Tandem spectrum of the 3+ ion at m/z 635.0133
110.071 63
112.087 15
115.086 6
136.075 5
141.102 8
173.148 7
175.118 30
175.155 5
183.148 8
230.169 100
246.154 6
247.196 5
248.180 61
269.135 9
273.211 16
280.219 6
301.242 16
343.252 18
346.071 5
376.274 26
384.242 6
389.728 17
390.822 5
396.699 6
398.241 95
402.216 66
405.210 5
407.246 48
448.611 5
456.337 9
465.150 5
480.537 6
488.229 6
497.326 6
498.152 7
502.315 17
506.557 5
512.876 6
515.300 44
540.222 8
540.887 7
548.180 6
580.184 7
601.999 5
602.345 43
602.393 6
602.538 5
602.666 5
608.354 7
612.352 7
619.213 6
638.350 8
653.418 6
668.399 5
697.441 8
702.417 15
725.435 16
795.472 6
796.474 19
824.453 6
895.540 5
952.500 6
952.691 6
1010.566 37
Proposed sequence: (tmt)-GDLPIAVDHRGS(ph)K(tmt)
Confidence: very high
PTMs: a TMT 6/10/11-plex tag on the N-terminus, phosphorylation on S12 and a TMT 6/10/11-plex tag on K13
Elemental formula: C74[13C]8H138N21[15N]2O26P
Error: +2.7 ppm
Matched intensity: 56%
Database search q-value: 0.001
Protein match: Parkin-co-regulated gene product (PACRG, B1B601)
Location: 128-140
Organism: Chlamydomonas reinhardtii
Neutral mass: 1902.018 Da
Residues whose order the peaks leave open: G1-D2, H9-S12
Matched peaks: imm H at 110.07, imm R-NH3 at 112.09, tag ion at 230.17, y1 at 376.27, y5-H3PO4^2 at 398.24, b2 at 402.22, y3-H3PO4 at 502.32, b3 at 515.30, parent-H3PO4^3 at 602.35, b4 at 612.35, a5 at 697.44, y11-H3PO4^2 at 702.42, b5 at 725.44, y5-H3PO4 at 795.47, b6 at 796.47, b7 at 895.54, b8 at 1010.57

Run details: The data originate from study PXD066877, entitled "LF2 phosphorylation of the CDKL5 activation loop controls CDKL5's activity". The sample under study is from Chlamydomonas reinhardtii. Conditions of this sample: method: TMT 6-plex, Q Exactive Plus. Digestion was done with trypsin. The peptide ions were fragmented by HCD.